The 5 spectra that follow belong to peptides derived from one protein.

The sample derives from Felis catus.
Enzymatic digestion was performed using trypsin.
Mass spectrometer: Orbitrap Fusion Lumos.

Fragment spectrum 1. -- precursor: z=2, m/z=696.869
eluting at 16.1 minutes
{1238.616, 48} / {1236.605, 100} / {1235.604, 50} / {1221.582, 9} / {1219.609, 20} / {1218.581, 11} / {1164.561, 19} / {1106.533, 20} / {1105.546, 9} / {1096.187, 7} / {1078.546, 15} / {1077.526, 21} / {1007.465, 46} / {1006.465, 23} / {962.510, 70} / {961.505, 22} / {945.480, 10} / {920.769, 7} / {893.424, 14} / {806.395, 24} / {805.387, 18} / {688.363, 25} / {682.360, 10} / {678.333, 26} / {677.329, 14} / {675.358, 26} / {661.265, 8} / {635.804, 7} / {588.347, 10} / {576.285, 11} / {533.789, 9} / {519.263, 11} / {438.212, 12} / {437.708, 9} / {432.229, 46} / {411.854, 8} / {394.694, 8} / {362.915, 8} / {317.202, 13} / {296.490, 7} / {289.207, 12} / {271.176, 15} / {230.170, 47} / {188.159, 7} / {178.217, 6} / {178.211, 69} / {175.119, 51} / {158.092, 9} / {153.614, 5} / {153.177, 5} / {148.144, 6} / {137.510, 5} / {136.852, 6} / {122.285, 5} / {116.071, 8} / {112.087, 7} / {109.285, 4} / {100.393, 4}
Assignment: [+229.1629]-SDSGTQSNVLR - very strong, 99%
Interpreted peaks:
{1238.616, 48} = unknown / {1236.605, 100} = unknown / {1235.604, 50} = unknown / {1221.582, 9} = unknown / {1219.609, 20} = unknown / {1218.581, 11} = unknown / {1164.561, 19} = unknown / {1106.533, 20} = unknown / {1105.546, 9} = b9 / {1096.187, 7} = unknown / {1078.546, 15} = unknown / {1077.526, 21} = unknown / {1007.465, 46} = unknown / {1006.465, 23} = b8 / {962.510, 70} = unknown / {961.505, 22} = y9 / {945.480, 10} = unknown / {920.769, 7} = unknown / {893.424, 14} = unknown / {806.395, 24} = unknown / {805.387, 18} = b6 / {688.363, 25} = precursor-NH3 2+ / {682.360, 10} = unknown / {678.333, 26} = unknown / {677.329, 14} = b5 / {675.358, 26} = unknown / {661.265, 8} = unknown / {635.804, 7} = unknown / {588.347, 10} = y5 / {576.285, 11} = b4 / {533.789, 9} = unknown / {519.263, 11} = b3 / {438.212, 12} = unknown / {437.708, 9} = unknown / {432.229, 46} = b2 / {411.854, 8} = unknown / {394.694, 8} = unknown / {362.915, 8} = unknown / {317.202, 13} = b1 / {296.490, 7} = unknown / {289.207, 12} = a1 / {271.176, 15} = y2-NH3 / {230.170, 47} = whole tag / {188.159, 7} = unknown / {178.217, 6} = unknown / {178.211, 69} = unknown / {175.119, 51} = y1 / {158.092, 9} = y1-NH3 / {153.614, 5} = unknown / {153.177, 5} = unknown / {148.144, 6} = unknown / {137.510, 5} = unknown / {136.852, 6} = unknown / {122.285, 5} = unknown / {116.071, 8} = unknown / {112.087, 7} = imm. R-NH3 / {109.285, 4} = unknown / {100.393, 4} = unknown

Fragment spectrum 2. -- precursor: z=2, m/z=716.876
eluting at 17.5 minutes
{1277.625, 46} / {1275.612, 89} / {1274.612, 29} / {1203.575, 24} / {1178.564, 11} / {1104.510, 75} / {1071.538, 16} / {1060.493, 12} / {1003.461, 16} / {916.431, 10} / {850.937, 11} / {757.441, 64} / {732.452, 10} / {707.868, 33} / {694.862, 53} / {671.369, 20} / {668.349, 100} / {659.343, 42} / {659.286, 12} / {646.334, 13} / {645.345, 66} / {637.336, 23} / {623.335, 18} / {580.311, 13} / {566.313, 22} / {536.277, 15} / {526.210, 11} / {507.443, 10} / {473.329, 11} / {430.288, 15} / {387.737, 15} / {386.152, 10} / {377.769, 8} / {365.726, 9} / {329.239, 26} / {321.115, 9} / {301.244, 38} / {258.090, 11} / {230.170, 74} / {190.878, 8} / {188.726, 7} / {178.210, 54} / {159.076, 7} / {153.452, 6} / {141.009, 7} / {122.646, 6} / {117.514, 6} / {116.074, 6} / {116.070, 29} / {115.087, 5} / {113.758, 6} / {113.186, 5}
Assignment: [+229.1629]-VTSTRPC[+57.0215]GAGTP - very strong, 99%
Interpreted peaks:
{1277.625, 46} = unknown / {1275.612, 89} = unknown / {1274.612, 29} = unknown / {1203.575, 24} = unknown / {1178.564, 11} = unknown / {1104.510, 75} = y11 / {1071.538, 16} = b8-NH3 / {1060.493, 12} = unknown / {1003.461, 16} = y10 / {916.431, 10} = y9 / {850.937, 11} = unknown / {757.441, 64} = b5-NH3 / {732.452, 10} = unknown / {707.868, 33} = precursor-H2O 2+ / {694.862, 53} = unknown / {671.369, 20} = unknown / {668.349, 100} = unknown / {659.343, 42} = b11 2+ / {659.286, 12} = y7 / {646.334, 13} = unknown / {645.345, 66} = unknown / {637.336, 23} = unknown / {623.335, 18} = unknown / {580.311, 13} = b9 2+ / {566.313, 22} = unknown / {536.277, 15} = b8-NH3 2+ / {526.210, 11} = unknown / {507.443, 10} = unknown / {473.329, 11} = unknown / {430.288, 15} = b2 / {387.737, 15} = unknown / {386.152, 10} = PC[+57.0215]GA internal / {377.769, 8} = unknown / {365.726, 9} = unknown / {329.239, 26} = b1 / {321.115, 9} = unknown / {301.244, 38} = a1 / {258.090, 11} = unknown / {230.170, 74} = whole tag / {190.878, 8} = unknown / {188.726, 7} = unknown / {178.210, 54} = unknown / {159.076, 7} = unknown / {153.452, 6} = unknown / {141.009, 7} = unknown / {122.646, 6} = unknown / {117.514, 6} = unknown / {116.074, 6} = unknown / {116.070, 29} = y1 / {115.087, 5} = unknown / {113.758, 6} = unknown / {113.186, 5} = unknown

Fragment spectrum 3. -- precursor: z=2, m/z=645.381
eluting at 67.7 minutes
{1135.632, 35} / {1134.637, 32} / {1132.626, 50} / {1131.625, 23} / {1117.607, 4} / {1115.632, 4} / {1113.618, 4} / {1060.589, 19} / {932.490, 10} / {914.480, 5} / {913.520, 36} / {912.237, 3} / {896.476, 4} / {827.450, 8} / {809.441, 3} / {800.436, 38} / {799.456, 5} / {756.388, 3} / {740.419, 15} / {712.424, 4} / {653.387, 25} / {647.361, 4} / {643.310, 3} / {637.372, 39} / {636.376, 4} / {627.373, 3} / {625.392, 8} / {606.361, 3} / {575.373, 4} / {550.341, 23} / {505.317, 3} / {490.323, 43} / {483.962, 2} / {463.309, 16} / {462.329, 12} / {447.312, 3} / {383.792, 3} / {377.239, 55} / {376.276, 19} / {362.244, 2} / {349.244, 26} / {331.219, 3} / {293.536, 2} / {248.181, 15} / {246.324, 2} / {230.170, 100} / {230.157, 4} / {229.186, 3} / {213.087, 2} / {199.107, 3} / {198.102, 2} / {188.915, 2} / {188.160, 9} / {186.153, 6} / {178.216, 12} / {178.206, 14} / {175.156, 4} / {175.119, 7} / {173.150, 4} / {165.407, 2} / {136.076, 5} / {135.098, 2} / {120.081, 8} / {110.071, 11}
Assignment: [+229.1629]-FLYSSSK[+229.1629] - very strong, 99%
Interpreted peaks:
{1135.632, 35} = unknown / {1134.637, 32} = unknown / {1132.626, 50} = unknown / {1131.625, 23} = unknown / {1117.607, 4} = unknown / {1115.632, 4} = unknown / {1113.618, 4} = unknown / {1060.589, 19} = unknown / {932.490, 10} = unknown / {914.480, 5} = b6 / {913.520, 36} = y6 / {912.237, 3} = unknown / {896.476, 4} = b6-H2O / {827.450, 8} = b5 / {809.441, 3} = b5-H2O / {800.436, 38} = y5 / {799.456, 5} = a5 / {756.388, 3} = unknown / {740.419, 15} = b4 / {712.424, 4} = a4 / {653.387, 25} = b3 / {647.361, 4} = unknown / {643.310, 3} = unknown / {637.372, 39} = y4 / {636.376, 4} = precursor-H2O 2+ / {627.373, 3} = unknown / {625.392, 8} = a3 / {606.361, 3} = unknown / {575.373, 4} = unknown / {550.341, 23} = y3 / {505.317, 3} = unknown / {490.323, 43} = b2 / {483.962, 2} = unknown / {463.309, 16} = y2 / {462.329, 12} = a2 / {447.312, 3} = unknown / {383.792, 3} = unknown / {377.239, 55} = b1 / {376.276, 19} = y1 / {362.244, 2} = unknown / {349.244, 26} = a1 / {331.219, 3} = unknown / {293.536, 2} = unknown / {248.181, 15} = unknown / {246.324, 2} = unknown / {230.170, 100} = whole tag / {230.157, 4} = unknown / {229.186, 3} = unknown / {213.087, 2} = unknown / {199.107, 3} = unknown / {198.102, 2} = unknown / {188.915, 2} = unknown / {188.160, 9} = unknown / {186.153, 6} = unknown / {178.216, 12} = unknown / {178.206, 14} = unknown / {175.156, 4} = unknown / {175.119, 7} = unknown / {173.150, 4} = unknown / {165.407, 2} = unknown / {136.076, 5} = imm. Y / {135.098, 2} = unknown / {120.081, 8} = imm. F / {110.071, 11} = unknown

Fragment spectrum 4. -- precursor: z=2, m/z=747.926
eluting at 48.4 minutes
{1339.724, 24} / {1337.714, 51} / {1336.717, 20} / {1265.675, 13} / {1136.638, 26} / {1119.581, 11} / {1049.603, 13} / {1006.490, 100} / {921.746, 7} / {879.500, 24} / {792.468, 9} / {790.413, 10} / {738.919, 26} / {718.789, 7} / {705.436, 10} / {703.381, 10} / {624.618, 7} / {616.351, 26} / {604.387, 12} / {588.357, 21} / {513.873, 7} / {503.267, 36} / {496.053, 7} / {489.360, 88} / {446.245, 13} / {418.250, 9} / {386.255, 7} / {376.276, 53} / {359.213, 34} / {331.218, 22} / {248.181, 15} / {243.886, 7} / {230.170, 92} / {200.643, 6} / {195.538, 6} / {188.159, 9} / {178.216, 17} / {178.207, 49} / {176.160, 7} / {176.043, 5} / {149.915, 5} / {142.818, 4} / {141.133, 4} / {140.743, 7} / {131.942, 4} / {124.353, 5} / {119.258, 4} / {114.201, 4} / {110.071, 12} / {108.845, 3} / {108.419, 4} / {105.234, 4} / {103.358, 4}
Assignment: [+229.1629]-ESGLSSTDIK[+229.1629] - very strong, 99%
Interpreted peaks:
{1339.724, 24} = unknown / {1337.714, 51} = unknown / {1336.717, 20} = unknown / {1265.675, 13} = unknown / {1136.638, 26} = y9 / {1119.581, 11} = b9 / {1049.603, 13} = y8 / {1006.490, 100} = b8 / {921.746, 7} = unknown / {879.500, 24} = y6 / {792.468, 9} = y5 / {790.413, 10} = b6 / {738.919, 26} = precursor-H2O 2+ / {718.789, 7} = unknown / {705.436, 10} = y4 / {703.381, 10} = b5 / {624.618, 7} = unknown / {616.351, 26} = b4 / {604.387, 12} = y3 / {588.357, 21} = a4 / {513.873, 7} = unknown / {503.267, 36} = b3 / {496.053, 7} = unknown / {489.360, 88} = y2 / {446.245, 13} = b2 / {418.250, 9} = a2 / {386.255, 7} = unknown / {376.276, 53} = y1 / {359.213, 34} = b1 / {331.218, 22} = a1 / {248.181, 15} = unknown / {243.886, 7} = unknown / {230.170, 92} = whole tag / {200.643, 6} = unknown / {195.538, 6} = unknown / {188.159, 9} = unknown / {178.216, 17} = unknown / {178.207, 49} = unknown / {176.160, 7} = unknown / {176.043, 5} = unknown / {149.915, 5} = unknown / {142.818, 4} = unknown / {141.133, 4} = unknown / {140.743, 7} = unknown / {131.942, 4} = unknown / {124.353, 5} = unknown / {119.258, 4} = unknown / {114.201, 4} = unknown / {110.071, 12} = unknown / {108.845, 3} = unknown / {108.419, 4} = unknown / {105.234, 4} = unknown / {103.358, 4} = unknown

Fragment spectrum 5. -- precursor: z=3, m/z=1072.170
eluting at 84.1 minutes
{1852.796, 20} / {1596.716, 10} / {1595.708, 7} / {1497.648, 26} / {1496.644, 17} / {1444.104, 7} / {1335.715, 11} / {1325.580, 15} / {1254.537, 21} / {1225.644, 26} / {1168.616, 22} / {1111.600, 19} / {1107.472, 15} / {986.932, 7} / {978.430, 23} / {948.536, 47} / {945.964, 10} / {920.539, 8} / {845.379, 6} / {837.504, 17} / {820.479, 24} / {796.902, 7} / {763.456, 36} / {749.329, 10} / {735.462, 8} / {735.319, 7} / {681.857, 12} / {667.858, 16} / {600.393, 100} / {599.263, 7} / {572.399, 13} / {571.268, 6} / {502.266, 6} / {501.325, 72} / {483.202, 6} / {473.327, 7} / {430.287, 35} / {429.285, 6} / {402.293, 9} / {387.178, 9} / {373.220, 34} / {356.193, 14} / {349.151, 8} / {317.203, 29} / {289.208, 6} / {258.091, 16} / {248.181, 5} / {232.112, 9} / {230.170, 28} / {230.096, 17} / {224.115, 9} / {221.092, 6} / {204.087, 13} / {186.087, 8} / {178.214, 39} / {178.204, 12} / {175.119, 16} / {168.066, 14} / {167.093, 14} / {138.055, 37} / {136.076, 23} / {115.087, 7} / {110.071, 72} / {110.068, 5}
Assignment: [+229.1629]-SIAVYGQYGGHPC[+57.0215]VGNAFETQSC[+57.0215]EPTR - very strong, 99%
Interpreted peaks:
{1852.796, 20} = y16 / {1596.716, 10} = y14 iso1 / {1595.708, 7} = y14 / {1497.648, 26} = y13 iso1 / {1496.644, 17} = y13 / {1444.104, 7} = unknown / {1335.715, 11} = unknown / {1325.580, 15} = y11 / {1254.537, 21} = y10 / {1225.644, 26} = b10 / {1168.616, 22} = b9 / {1111.600, 19} = b8 / {1107.472, 15} = y9 / {986.932, 7} = unknown / {978.430, 23} = y8 / {948.536, 47} = b7 / {945.964, 10} = unknown / {920.539, 8} = a7 / {845.379, 6} = unknown / {837.504, 17} = unknown / {820.479, 24} = b6 / {796.902, 7} = unknown / {763.456, 36} = b5 / {749.329, 10} = y6 / {735.462, 8} = a5 / {735.319, 7} = unknown / {681.857, 12} = b11 2+ / {667.858, 16} = unknown / {600.393, 100} = b4 / {599.263, 7} = PC[+57.0215]VGNA internal / {572.399, 13} = a4 / {571.268, 6} = unknown / {502.266, 6} = y4 / {501.325, 72} = b3 / {483.202, 6} = unknown / {473.327, 7} = a3 / {430.287, 35} = b2 / {429.285, 6} = unknown / {402.293, 9} = a2 / {387.178, 9} = unknown / {373.220, 34} = y3 / {356.193, 14} = y3-NH3 / {349.151, 8} = YGQ internal / {317.203, 29} = b1 / {289.208, 6} = a1 / {258.091, 16} = PC[+57.0215] internal / {248.181, 5} = unknown / {232.112, 9} = unknown / {230.170, 28} = whole tag / {230.096, 17} = PC[+57.0215]-CO internal / {224.115, 9} = unknown / {221.092, 6} = YG internal / {204.087, 13} = unknown / {186.087, 8} = GQ internal / {178.214, 39} = unknown / {178.204, 12} = unknown / {175.119, 16} = y1 / {168.066, 14} = unknown / {167.093, 14} = unknown / {138.055, 37} = unknown / {136.076, 23} = imm. Y / {115.087, 7} = unknown / {110.071, 72} = imm. H / {110.068, 5} = unknown

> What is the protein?
Complement component C7 (C7, A0ABI7YWA4).

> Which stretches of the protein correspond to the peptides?
SIAVYGQYGGHPCVGNAFETQSCEPTR (72-98), ESGLSSTDIK (347-356), FLYSSSK (365-371), SDSGTQSNVLR (383-393), VTSTRPCGAGTP (882-893).

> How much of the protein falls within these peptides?
67 of the 893 residues, or 8%.